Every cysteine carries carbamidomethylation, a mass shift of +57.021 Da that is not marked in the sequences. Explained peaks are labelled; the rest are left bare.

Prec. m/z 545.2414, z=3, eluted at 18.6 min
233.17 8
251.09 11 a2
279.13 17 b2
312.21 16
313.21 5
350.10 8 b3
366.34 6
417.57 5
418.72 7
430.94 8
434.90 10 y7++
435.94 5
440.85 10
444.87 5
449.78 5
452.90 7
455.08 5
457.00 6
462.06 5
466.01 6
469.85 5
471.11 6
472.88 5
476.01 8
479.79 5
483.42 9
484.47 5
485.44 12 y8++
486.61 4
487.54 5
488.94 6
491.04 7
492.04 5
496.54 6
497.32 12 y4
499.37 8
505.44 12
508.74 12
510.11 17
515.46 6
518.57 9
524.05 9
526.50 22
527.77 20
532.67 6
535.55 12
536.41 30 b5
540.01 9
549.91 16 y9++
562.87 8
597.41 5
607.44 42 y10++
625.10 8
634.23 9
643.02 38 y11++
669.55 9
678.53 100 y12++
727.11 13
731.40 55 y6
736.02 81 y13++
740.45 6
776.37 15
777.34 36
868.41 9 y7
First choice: YDAADETHPHGHQR
Confidence: very high
Mods: none | Chemical formula: C68H96N24O24 | Calculated monoisotopic mass: 1632.7029 Da | Intensity explained: 51%

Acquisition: The sample: run type: fraction series; organism: Candidatus Nanohaloarchaeum antarcticus with Halorubrum lacusprofundi (enrichment co-culture); material: cells (whole cell protein extract); extract: SDS-PAGE gel slice, in-gel trypsin digest; fraction: gel slice below 52 kDa. Proteins were digested with trypsin. MS/MS acquired on Orbitrap Fusion Lumos. Fragment tolerance: 0.5 m/z.